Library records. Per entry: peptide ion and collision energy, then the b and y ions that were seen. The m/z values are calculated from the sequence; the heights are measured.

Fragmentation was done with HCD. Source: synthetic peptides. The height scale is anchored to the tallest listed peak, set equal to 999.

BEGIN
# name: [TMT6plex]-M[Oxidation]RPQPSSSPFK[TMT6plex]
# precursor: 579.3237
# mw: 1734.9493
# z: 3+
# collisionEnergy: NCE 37
#M/Z,relative abundance,assignment
262.1757,10,y2²⁺
267.1570,30,b2²⁺
310.7021,310,y3²⁺
315.6834,30,b3²⁺
354.2181,40,y4²⁺
376.2757,250,y1
379.7127,30,b4²⁺
471.7551,40,b6²⁺
489.7765,70,y7²⁺
515.2711,40,b7²⁺
523.3442,230,y2
533.3067,20,b2
602.3322,10,y9²⁺
620.3969,679,y3
680.3828,180,y10²⁺
707.4290,200,y4
758.4181,999,b4
794.4610,180,y5
881.4930,80,y6
978.5458,230,y7
1116.5669,20,b8
1203.6571,80,y9
1359.7582,40,y10
1360.6881,40,b10
END

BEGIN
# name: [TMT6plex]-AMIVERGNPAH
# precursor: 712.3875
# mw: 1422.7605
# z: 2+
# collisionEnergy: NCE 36
#M/Z,relative abundance,assignment
156.0768,999,y1
227.1139,60,y2
301.2073,330,b1
324.1666,170,y3
432.2478,260,b2
465.2756,60,b6²⁺
495.2310,50,y5
545.3318,190,b3
550.8078,150,b8²⁺
599.3342,90,b9²⁺
634.8528,90,b10²⁺
651.3322,50,y6
773.4429,120,b5
879.4431,50,y8
992.5272,50,y9
1123.5677,70,y10
END

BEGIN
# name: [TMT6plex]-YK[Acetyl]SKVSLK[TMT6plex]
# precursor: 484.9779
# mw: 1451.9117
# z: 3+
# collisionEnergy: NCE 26
#M/Z,relative abundance,assignment
376.2757,390,y1
389.7367,669,b4²⁺
439.2709,509,b5²⁺
482.7869,160,b6²⁺
489.3598,549,y2
539.3289,40,b7²⁺
576.3918,999,y3
675.4603,250,y4
END

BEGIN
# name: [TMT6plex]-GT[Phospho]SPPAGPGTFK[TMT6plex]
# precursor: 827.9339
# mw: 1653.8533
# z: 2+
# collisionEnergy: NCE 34
#M/Z,relative abundance,assignment
287.1917,240,b1
376.2757,480,y1
468.2057,300,b2
502.2923,50,y8²⁺
523.3442,240,y2
550.8187,699,y9²⁺
555.2377,190,b3
594.3347,60,y10²⁺
624.3918,90,y3
681.4133,30,y4
778.4661,619,y5
820.3804,70,b6
835.4875,549,y6
877.4018,40,b7
906.5247,140,y7
1003.5774,410,y8
1100.6301,999,y9
1187.6622,470,y10
END

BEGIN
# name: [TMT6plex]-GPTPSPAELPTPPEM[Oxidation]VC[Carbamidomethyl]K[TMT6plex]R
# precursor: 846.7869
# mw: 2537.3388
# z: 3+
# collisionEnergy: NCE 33
#M/Z,relative abundance,assignment
175.1190,150,y1
266.6920,10,y2²⁺
287.1917,190,b1
346.7074,10,y3²⁺
396.2416,40,y4²⁺
469.7593,30,y5²⁺
485.2921,649,b3
532.3768,30,y2
582.8069,30,y7²⁺
631.3334,200,y8²⁺
669.3769,859,b5
692.4075,40,y3
730.3835,60,y10²⁺
766.4297,10,b6
786.9256,10,y11²⁺
791.4759,60,y4
938.5113,240,y5
966.5094,999,b8
1067.5540,10,y6
1079.5934,360,b9
1164.6067,50,y7
1176.6462,20,b10
1182.6208,50,b18²⁺
1261.6594,90,y8
1277.6938,90,b11
1459.7599,50,y10
END

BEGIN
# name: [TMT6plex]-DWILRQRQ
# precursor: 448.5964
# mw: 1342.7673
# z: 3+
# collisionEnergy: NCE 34
#M/Z,relative abundance,assignment
147.0764,90,y1
294.1722,20,y4²⁺
303.1775,60,y2
345.1971,679,b1
350.7143,50,y5²⁺
407.2563,60,y6²⁺
431.2361,250,y3
457.2765,140,b5²⁺
500.2960,999,y7²⁺
521.3058,80,b6²⁺
531.2765,809,b2
587.3372,30,y4
599.3563,10,b7²⁺
644.3605,320,b3
700.4213,20,y5
757.4446,30,b4
END

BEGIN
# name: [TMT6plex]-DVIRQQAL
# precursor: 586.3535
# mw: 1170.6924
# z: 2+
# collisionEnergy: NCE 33
#M/Z,relative abundance,assignment
203.1390,270,y2
345.1971,739,b1
357.2290,320,b4²⁺
421.2583,509,b5²⁺
444.2656,509,b2
485.2876,450,b6²⁺
520.8062,999,b7²⁺
557.3496,999,b3
728.4413,240,y6
827.5098,529,y7
END

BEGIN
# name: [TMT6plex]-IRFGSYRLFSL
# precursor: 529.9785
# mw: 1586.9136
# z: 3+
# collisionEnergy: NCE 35
#M/Z,relative abundance,assignment
132.1019,793,y1
219.1339,999,y2
250.1813,646,b2²⁺
343.2543,353,b1
395.7423,264,b5²⁺
477.2740,529,b6²⁺
555.3245,147,b7²⁺
623.3406,147,y10²⁺
685.4008,147,b9²⁺
798.4509,264,y6
885.4828,235,y7
942.5043,264,y8
1089.5728,353,y9
END

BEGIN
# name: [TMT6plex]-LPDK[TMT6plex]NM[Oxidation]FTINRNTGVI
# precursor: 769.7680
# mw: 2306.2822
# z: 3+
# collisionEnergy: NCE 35
#M/Z,relative abundance,assignment
132.1019,70,y1
231.1703,90,y2
343.2543,999,b1
440.3070,20,b2
456.7996,90,b4²⁺
513.8210,200,b5²⁺
555.3340,569,b3
587.3387,70,b6²⁺
659.3835,50,y6
660.8729,60,b7²⁺
711.3968,200,b8²⁺
767.9388,30,b9²⁺
773.4265,90,y7
824.9603,30,b10²⁺
876.9850,90,y13²⁺
886.5105,110,y8
903.0109,20,b11²⁺
983.0249,140,y15²⁺
987.5582,110,y9
1039.0669,20,b14²⁺
1134.6266,60,y10
END

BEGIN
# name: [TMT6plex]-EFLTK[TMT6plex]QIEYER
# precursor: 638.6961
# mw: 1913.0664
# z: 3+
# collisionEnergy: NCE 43
#M/Z,relative abundance,assignment
175.1190,999,y1
304.1616,70,y2
359.2128,450,b1
467.2249,270,y3
506.2812,400,b2
539.3391,340,b5²⁺
596.2675,100,y4
597.8376,30,y7²⁺
603.3683,500,b6²⁺
619.3653,230,b3
648.3615,70,y8²⁺
659.9104,120,b7²⁺
704.9035,40,y9²⁺
709.3515,100,y5
720.4130,90,b4
724.4317,210,b8²⁺
778.4377,100,y10²⁺
837.4101,100,y6
870.4846,90,b10²⁺
END